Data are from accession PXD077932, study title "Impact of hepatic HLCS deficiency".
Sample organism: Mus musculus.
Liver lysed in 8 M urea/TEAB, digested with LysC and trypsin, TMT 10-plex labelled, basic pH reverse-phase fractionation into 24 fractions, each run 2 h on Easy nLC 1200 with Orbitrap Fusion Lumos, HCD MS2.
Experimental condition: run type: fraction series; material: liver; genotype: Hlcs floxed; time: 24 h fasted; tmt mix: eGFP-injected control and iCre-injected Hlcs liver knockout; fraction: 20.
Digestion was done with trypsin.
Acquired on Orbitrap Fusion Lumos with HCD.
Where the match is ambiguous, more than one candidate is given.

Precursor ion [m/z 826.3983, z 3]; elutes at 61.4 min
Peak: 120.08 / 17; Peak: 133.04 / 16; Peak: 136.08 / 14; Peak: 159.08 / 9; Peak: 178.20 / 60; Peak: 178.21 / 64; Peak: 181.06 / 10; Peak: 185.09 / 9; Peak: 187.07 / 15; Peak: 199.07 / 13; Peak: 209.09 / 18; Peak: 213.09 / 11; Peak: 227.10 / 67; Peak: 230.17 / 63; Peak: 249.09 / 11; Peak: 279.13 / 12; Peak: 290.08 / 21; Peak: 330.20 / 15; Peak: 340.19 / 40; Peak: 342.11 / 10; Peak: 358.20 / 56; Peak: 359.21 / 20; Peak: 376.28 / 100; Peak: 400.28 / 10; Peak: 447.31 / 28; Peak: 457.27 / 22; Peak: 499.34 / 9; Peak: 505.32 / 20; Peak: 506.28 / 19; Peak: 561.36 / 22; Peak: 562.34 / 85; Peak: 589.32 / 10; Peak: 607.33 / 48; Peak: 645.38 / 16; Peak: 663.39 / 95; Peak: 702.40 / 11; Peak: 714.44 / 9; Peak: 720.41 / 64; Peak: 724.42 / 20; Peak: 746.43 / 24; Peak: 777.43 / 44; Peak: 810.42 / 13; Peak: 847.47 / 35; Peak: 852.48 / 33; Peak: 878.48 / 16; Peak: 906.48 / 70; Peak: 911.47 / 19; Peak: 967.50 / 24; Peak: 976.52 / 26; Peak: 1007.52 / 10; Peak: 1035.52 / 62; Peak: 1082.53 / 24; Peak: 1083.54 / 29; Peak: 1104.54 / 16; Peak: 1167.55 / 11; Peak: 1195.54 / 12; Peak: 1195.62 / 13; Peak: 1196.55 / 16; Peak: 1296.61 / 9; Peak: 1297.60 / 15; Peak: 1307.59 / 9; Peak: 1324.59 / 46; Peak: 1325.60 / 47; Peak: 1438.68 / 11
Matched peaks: 376.28 (y1) | 505.32 (y2) | 562.34 (y3) | 663.39 (y4) | 810.42 (y5) | 911.47 (y6) | 359.21 (b1) | 506.28 (b2) | 607.33 (b3) | 720.41 (b4) | 777.43 (b5) | 906.48 (b6) | 1035.52 (b7) | 1195.54 (b8) | 1324.59 (b9) | 645.38 (y4-H2O) | 746.43 (y5-CH4SO) | 847.47 (y6-CH4SO) | 976.52 (y7-CH4SO) | 589.32 (b3-H2O) | 702.40 (b4-H2O) | 878.48 (a6) | 1007.52 (a7) | 1167.55 (a8) | 1296.61 (a9) | 159.08 (internal-TG) | 187.07 (internal-GE) | 249.09 (internal-TM[Oxidation]) | 290.08 (internal-EC[Carbamidomethyl]) | 120.08 (immonium F) | 133.04 (immonium C(cam)) | 230.17 (cleaved tag) | 1196.55 (b8 isotope) | 1325.60 (b9 isotope)
Candidates, best first: {"[TMT6plex]-EFTLGEEC[Carbamidomethyl]ELETM[Oxidation]TGEK[TMT6plex]": "99%"}
Modifications: a TMT 6/10/11-plex tag on the N-terminus, carbamidomethylation on C8, oxidation on M13 and a TMT 6/10/11-plex tag on K17
Chemical formula: C99[13C]8H171N21[15N]2O39S2
Theoretical neutral mass: 2476.1755 Da
Precursor mass error: -1.0 ppm
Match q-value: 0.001
Protein's organism: Mus musculus